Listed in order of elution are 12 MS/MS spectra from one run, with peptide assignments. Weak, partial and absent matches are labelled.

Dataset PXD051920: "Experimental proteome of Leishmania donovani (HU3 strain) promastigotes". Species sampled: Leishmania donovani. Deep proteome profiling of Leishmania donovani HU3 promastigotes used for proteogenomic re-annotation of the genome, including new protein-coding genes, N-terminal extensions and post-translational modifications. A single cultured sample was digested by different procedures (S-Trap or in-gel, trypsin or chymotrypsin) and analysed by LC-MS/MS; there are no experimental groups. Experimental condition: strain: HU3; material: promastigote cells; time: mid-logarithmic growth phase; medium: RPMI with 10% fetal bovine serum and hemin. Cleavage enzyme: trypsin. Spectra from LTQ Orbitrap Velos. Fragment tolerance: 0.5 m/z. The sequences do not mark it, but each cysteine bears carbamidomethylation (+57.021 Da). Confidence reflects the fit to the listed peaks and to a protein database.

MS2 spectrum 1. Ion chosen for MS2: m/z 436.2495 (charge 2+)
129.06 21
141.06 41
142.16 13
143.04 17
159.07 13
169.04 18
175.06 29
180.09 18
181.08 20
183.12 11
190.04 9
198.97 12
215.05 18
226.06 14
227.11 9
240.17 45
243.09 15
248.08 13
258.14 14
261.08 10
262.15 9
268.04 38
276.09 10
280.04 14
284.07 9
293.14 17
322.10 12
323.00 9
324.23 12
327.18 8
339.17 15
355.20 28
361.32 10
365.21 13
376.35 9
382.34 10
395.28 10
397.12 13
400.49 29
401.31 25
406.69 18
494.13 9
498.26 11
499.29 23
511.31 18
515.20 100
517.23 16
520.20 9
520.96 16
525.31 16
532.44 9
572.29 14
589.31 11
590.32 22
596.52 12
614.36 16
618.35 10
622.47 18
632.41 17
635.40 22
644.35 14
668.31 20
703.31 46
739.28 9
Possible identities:
1) APAN(deam)GVITK: secure, 99%
Theoretical neutral mass: 870.4811 Da | From protein: Dihydrolipoamide acetyltransferase component of pyruvate dehydrogenase complex (CGC20_12870, A0A3Q8IGX8) | Measured neutral mass: 870.484 Da
Identified fragments:
* 141.06 = a_2
* 169.04 = b_2
* 240.17 = b_3
* 355.20 = b_4
* 361.32 = y_3
* 511.31 = b_6
* 614.36 = y_6-18
* 632.41 = y_6
* 703.31 = y_7

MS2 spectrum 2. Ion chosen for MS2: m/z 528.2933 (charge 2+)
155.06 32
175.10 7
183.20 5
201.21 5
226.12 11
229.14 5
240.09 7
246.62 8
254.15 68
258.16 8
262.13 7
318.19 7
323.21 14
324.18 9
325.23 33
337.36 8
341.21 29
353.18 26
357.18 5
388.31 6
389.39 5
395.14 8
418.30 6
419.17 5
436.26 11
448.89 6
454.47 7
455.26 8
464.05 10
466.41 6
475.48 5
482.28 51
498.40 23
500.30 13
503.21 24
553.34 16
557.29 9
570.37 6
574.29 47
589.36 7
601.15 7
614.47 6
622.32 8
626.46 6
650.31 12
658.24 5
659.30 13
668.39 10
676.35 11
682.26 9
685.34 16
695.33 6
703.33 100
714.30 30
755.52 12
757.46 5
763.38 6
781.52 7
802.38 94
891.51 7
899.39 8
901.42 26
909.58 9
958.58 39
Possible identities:
1) PGVVEAN(deam)LQK: probable, 90%
2) PGVVEANLQ(deam)K: outside chance, 10%
Theoretical neutral mass: 1054.5659 Da | From protein: Endoribonuclease L-PSP (Pb5), putative (CGC20_18475, A0A3Q8ICF3) | Measured neutral mass: 1054.572 Da
Identified fragments (top candidate):
* 155.06 = b_2
* 226.12 = a_3
* 254.15 = b_3
* 258.16 = y_2-17
* 325.23 = a_4
* 353.18 = b_4
* 388.31 = y_3
* 482.28 = b_5
* 503.21 = y_4
* 553.34 = b_6
* 557.29 = y_5-17
* 574.29 = y_5
* 650.31 = b_7-18
* 668.39 = b_7
* 685.34 = y_6-18
* 703.33 = y_6
* 763.38 = b_8-18
* 781.52 = b_8
* 802.38 = y_7
* 891.51 = b_9-18
* 901.42 = y_8
* 909.58 = b_9
* 958.58 = y_9

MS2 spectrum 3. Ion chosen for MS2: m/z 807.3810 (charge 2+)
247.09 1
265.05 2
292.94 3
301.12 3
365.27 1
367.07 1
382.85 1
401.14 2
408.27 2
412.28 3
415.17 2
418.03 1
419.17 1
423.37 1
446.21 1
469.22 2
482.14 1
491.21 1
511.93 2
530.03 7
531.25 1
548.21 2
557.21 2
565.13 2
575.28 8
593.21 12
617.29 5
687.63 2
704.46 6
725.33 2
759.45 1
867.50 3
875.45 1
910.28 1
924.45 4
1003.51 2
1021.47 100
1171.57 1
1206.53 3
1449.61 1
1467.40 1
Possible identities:
1) YEN(deam)GQPGYSGNTVVK: probable, 95%
Theoretical neutral mass: 1612.7369 Da | From protein: Calpain-like cysteine peptidase, putative (CGC20_38485, E9BBX4) | Measured neutral mass: 1612.747 Da
Identified fragments:
* 265.05 = a_2
* 292.94 = b_2
* 408.27 = b_3
* 565.13 = a_5
* 575.28 = b_5-18 or y_11^2
* 593.21 = b_5
* 617.29 = y_6
* 704.46 = y_7
* 867.50 = y_8
* 910.28 = b_8
* 924.45 = y_9
* 1003.51 = y_10-18
* 1021.47 = y_10
* 1206.53 = y_12

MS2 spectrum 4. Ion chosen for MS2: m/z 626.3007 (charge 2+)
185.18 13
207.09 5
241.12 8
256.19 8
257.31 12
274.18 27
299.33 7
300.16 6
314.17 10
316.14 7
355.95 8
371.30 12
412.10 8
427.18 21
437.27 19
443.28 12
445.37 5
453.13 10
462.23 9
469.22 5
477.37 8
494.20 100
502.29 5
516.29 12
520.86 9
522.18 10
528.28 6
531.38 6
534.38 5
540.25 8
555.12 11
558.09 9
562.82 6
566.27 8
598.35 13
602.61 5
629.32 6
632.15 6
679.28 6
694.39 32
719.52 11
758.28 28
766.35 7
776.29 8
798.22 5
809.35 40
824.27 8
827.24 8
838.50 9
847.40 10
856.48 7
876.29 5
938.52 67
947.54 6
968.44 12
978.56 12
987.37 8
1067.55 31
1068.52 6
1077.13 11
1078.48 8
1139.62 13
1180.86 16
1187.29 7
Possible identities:
1) IAEEDAEGYVR: secure, 99%
Theoretical neutral mass: 1250.5779 Da | Measured neutral mass: 1250.587 Da
Identified fragments:
* 185.18 = b_2
* 256.19 = y_2-18
* 257.31 = y_2-17
* 274.18 = y_2
* 314.17 = b_3
* 437.27 = y_3
* 443.28 = b_4
* 477.37 = y_4-17
* 494.20 = y_4
* 534.38 = y_9^2
* 540.25 = b_5-18
* 558.09 = b_5
* 629.32 = b_6
* 694.39 = y_6
* 758.28 = b_7
* 809.35 = y_7
* 938.52 = y_8
* 978.56 = b_9
* 1067.55 = y_9
* 1068.52 = y_9+i

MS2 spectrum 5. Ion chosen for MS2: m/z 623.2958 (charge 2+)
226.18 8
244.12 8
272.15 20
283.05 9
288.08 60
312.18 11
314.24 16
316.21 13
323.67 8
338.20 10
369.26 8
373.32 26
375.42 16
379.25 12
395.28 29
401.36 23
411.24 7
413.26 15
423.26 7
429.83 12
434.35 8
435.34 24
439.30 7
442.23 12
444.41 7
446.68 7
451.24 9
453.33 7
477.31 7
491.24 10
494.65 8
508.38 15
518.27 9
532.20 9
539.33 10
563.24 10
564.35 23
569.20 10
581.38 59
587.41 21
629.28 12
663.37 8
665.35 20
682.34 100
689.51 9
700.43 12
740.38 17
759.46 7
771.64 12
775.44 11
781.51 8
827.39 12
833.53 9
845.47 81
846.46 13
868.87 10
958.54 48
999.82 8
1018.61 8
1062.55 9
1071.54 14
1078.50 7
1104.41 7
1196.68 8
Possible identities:
1) SGE(me)IYTGEGYR: probable, 85%
Theoretical neutral mass: 1244.5673 Da | Measured neutral mass: 1244.577 Da
Identified fragments:
* 288.08 = b_3
* 338.20 = y_2
* 373.32 = a_4
* 395.28 = y_3
* 401.36 = b_4
* 423.26 = y_7^2
* 564.35 = b_5
* 581.38 = y_5
* 665.35 = b_6
* 682.34 = y_6
* 827.39 = y_7-18
* 833.53 = b_8-18
* 845.47 = y_7
* 846.46 = y_7+i
* 958.54 = y_8
* 1071.54 = b_10

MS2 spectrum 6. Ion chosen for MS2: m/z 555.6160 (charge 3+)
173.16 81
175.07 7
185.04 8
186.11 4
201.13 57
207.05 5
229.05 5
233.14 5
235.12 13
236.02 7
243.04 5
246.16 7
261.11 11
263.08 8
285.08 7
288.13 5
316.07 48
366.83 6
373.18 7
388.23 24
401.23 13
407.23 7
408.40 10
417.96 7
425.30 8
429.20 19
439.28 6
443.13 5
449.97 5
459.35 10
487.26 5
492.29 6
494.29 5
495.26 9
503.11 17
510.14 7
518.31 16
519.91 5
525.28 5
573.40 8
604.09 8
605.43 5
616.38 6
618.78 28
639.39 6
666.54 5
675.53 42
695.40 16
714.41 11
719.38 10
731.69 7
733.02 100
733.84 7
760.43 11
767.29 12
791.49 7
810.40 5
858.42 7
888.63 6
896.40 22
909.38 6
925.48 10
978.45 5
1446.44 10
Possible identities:
1) SLDIERPSYTN(deam)VNR: secure, 98%
Theoretical neutral mass: 1663.8166 Da | Measured neutral mass: 1663.826 Da
Identified fragments:
* 173.16 = a_2
* 175.07 = y_1
* 201.13 = b_2
* 288.13 = a_3
* 316.07 = b_3
* 388.23 = y_3
* 401.23 = a_4
* 429.20 = b_4
* 449.97 = b_8^2
* 503.11 = y_4
* 604.09 = y_5
* 618.78 = y_10^2
* 639.39 = b_11^2
* 675.53 = y_11^2
* 714.41 = b_6
* 733.02 = y_12^2
* 767.29 = y_6

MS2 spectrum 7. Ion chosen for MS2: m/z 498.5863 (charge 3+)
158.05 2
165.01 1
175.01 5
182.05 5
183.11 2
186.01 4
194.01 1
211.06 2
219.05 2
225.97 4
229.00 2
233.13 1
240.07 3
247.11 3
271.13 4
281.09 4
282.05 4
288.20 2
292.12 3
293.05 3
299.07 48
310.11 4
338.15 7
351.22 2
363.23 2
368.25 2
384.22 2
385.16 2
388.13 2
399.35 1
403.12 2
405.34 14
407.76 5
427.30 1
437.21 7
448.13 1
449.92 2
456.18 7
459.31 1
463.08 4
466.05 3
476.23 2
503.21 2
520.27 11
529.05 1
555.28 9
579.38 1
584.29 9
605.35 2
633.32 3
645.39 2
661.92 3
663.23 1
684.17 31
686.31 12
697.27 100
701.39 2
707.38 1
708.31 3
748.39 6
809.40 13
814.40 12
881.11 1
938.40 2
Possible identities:
1) HFNGVEPQFVYR picked at isotope +1: secure, 99%
Theoretical neutral mass: 1491.7259 Da | From protein: ATP-dependent RNA helicase (CGC20_32725, A0A3S5H7H8) | Measured neutral mass: 1492.737 Da (M+1 peak)
Identified fragments:
* 175.01 = y_1
* 338.15 = y_2
* 405.34 = y_6^2
* 437.21 = y_3
* 456.18 = b_4
* 555.28 = b_5
* 584.29 = y_4
* 684.17 = b_6
* 809.40 = y_6
* 938.40 = y_7

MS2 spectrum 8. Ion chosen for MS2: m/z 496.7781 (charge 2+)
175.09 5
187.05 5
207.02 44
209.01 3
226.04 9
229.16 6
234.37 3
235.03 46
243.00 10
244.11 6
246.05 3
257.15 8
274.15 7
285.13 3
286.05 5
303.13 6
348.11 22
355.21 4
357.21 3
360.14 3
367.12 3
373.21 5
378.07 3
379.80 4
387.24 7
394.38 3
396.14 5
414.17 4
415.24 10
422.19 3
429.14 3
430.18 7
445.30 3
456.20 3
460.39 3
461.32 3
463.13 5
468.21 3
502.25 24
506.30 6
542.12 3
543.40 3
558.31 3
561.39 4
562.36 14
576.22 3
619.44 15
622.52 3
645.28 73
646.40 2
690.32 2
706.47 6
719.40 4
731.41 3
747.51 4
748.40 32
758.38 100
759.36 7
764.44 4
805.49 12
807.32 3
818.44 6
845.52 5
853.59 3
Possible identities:
1) AYLE(me)DIVR: probable, 90%
Theoretical neutral mass: 991.5338 Da | Measured neutral mass: 991.542 Da
Identified fragments:
* 175.09 = y_1
* 207.02 = a_2
* 235.03 = b_2
* 257.15 = y_2-17
* 274.15 = y_2
* 348.11 = b_3
* 387.24 = y_3
* 502.25 = y_4
* 645.28 = y_5
* 646.40 = y_5+i
* 719.40 = b_6
* 758.38 = y_6
* 759.36 = y_6+i
* 818.44 = b_7

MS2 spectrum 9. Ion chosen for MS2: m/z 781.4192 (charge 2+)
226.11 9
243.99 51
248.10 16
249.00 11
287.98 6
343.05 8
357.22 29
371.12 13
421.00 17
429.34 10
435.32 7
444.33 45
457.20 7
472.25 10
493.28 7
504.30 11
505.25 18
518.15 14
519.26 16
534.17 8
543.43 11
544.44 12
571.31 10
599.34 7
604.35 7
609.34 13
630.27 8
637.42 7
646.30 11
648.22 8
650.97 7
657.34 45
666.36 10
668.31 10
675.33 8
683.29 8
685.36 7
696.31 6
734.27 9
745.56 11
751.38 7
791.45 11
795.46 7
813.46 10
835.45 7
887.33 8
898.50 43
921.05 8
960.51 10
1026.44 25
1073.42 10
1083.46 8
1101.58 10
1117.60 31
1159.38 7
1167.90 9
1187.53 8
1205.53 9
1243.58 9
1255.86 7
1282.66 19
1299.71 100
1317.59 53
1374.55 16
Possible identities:
1) ASFNDQQLNVSIPK picked at isotope +1: probable, 90%
Theoretical neutral mass: 1559.7944 Da | Measured neutral mass: 1560.824 Da (M+1 peak)
Identified fragments:
* 226.11 = y_2-18
* 243.99 = y_2
* 287.98 = b_3-18
* 357.22 = y_3
* 444.33 = y_4
* 518.15 = b_5-17
* 543.43 = y_5
* 571.31 = y_10^2
* 646.30 = b_6-17
* 657.34 = y_6
* 745.56 = y_13^2
* 791.45 = b_7
* 887.33 = b_8-17
* 898.50 = y_8
* 1026.44 = y_9
* 1117.60 = b_10
* 1187.53 = b_11-17
* 1255.86 = y_11
* 1299.71 = b_12-18
* 1317.59 = b_12

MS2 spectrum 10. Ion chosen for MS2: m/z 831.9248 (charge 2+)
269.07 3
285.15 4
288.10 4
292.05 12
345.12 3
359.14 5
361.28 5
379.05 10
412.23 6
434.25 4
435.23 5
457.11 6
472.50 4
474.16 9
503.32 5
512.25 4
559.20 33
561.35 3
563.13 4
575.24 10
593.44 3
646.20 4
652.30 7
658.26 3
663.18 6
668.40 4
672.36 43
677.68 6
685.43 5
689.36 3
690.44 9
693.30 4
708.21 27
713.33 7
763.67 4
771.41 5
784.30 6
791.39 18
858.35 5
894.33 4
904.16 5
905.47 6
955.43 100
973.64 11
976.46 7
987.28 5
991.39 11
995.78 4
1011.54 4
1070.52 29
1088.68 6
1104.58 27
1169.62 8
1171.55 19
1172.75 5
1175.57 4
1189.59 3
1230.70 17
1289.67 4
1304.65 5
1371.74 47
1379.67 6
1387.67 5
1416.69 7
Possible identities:
1) YQSLTDPSVLGE(me)SPR: favoured, 80%
Measured neutral mass: 1661.835 Da
Identified fragments:
* 292.05 = b_2
* 359.14 = y_3
* 379.05 = b_3
* 474.16 = b_4-18
* 559.20 = y_5
* 575.24 = b_5-18
* 672.36 = y_6
* 708.21 = b_6
* 771.41 = y_7
* 858.35 = y_8
* 955.43 = y_9
* 991.39 = b_9
* 1070.52 = y_10
* 1104.58 = b_10
* 1171.55 = y_11
* 1172.75 = y_11+i
* 1304.65 = b_12
* 1371.74 = y_13

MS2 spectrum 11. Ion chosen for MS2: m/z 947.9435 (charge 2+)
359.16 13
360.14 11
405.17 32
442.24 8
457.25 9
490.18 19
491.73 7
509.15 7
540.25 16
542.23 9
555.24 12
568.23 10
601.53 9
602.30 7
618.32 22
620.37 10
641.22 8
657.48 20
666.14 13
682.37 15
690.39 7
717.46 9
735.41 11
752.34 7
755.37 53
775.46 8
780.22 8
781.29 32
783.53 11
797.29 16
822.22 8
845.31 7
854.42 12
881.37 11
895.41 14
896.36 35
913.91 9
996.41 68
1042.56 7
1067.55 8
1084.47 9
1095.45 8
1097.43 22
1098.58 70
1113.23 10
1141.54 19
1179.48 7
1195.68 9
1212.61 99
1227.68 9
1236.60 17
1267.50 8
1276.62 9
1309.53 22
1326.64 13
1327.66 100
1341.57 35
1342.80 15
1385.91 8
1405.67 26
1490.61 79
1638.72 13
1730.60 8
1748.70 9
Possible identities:
1) WAFYNDTTNYQMLVK picked at isotope +1: uncertain, 40%
2) WAFYN(deam)DTTNYQMLVK: outside chance, 30%
3) WAFYNDTTN(deam)YQMLVK: outside chance, 10%
From protein: Calpain-like cysteine peptidase, putative (CGC20_38485, E9BBX4) | Measured neutral mass: 1893.872 Da (M+1 peak)
Identified fragments (top candidate):
* 359.16 = y_3
* 405.17 = b_3
* 490.18 = y_4
* 540.25 = a_4
* 568.23 = b_4
* 618.32 = y_5
* 682.37 = b_5
* 780.22 = b_6-17
* 781.29 = y_6
* 797.29 = b_6
* 845.31 = y_14-18^2
* 854.42 = y_14^2
* 881.37 = b_7-17
* 895.41 = y_7
* 996.41 = y_8
* 1095.45 = b_9-18
* 1097.43 = y_9
* 1113.23 = b_9
* 1212.61 = y_10
* 1276.62 = b_10
* 1309.53 = y_11-17
* 1326.64 = y_11
* 1730.60 = b_14-17

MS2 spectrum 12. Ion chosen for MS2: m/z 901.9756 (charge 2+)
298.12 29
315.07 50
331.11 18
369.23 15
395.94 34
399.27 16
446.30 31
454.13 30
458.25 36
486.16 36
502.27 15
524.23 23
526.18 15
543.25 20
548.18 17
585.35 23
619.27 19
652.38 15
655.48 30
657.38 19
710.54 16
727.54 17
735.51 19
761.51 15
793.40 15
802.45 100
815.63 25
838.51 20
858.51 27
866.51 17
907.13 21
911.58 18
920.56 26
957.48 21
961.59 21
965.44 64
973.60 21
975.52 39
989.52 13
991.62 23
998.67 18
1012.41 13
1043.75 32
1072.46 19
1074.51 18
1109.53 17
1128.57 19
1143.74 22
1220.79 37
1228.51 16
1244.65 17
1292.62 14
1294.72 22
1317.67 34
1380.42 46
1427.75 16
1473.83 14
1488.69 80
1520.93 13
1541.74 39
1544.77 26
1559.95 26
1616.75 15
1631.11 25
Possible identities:
1) WGAPVAE(me)LYAALTDPSK: probable, 85%
Theoretical neutral mass: 1801.9251 Da | Measured neutral mass: 1801.937 Da
Identified fragments:
* 315.07 = b_3
* 331.11 = y_3
* 446.30 = y_4
* 802.45 = y_8
* 838.51 = b_8
* 965.44 = y_9
* 1072.46 = b_10
* 1143.74 = b_11
* 1292.62 = y_12
* 1488.69 = y_14
* 1559.95 = y_15
* 1616.75 = y_16